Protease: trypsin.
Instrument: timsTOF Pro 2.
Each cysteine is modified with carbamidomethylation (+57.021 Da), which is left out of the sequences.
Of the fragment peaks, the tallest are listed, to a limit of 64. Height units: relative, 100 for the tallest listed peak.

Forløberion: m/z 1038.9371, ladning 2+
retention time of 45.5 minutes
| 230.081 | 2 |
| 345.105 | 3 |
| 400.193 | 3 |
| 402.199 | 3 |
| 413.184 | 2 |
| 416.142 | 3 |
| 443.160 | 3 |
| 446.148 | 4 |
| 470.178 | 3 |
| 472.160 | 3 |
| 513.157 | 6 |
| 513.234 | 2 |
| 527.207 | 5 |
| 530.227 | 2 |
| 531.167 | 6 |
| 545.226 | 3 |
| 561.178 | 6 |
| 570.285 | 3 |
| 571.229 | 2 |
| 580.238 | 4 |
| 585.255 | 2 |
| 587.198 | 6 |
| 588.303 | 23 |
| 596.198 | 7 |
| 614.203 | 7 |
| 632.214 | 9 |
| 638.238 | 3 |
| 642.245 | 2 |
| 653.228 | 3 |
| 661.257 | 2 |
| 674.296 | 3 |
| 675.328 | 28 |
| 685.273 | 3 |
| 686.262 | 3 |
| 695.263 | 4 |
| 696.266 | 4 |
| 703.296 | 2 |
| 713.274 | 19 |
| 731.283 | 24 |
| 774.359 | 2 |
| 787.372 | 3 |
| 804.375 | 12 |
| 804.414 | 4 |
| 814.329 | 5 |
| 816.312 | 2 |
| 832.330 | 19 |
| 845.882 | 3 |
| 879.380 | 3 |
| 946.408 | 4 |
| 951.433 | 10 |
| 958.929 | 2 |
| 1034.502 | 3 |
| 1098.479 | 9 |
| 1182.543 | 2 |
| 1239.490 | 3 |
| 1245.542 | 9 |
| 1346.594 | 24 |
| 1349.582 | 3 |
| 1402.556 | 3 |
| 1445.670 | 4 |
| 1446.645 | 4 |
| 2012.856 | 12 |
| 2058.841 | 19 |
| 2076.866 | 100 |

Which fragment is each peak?
588.303: y5
675.328: y6 +S
804.375: y7 +E
951.433: y8 +F
1098.479: y9 +M(ox)
1245.542: y10 +F
1346.594: y11 +T
1445.670: y12 +V
416.142: b5
531.167: b6 +D
632.214: b7 +T
731.283: b8 +V
832.330: b9 +T
1402.556: b13
570.285: y5-H2O
879.380: y16-H2O++
513.157: b6-H2O
614.203: b7-H2O
713.274: b8-H2O
814.329: b9-H2O
2076.866: precursor
345.105: internal DDGG

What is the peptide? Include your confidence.
#1 ADDGGDTVTFM(ox)FESPTQDK (prob. 0.99)

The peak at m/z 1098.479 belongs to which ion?
It is y9 at m/z 1098.479: the last 9 residues (MFESPTQDK), charge 1+.

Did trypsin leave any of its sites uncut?
No.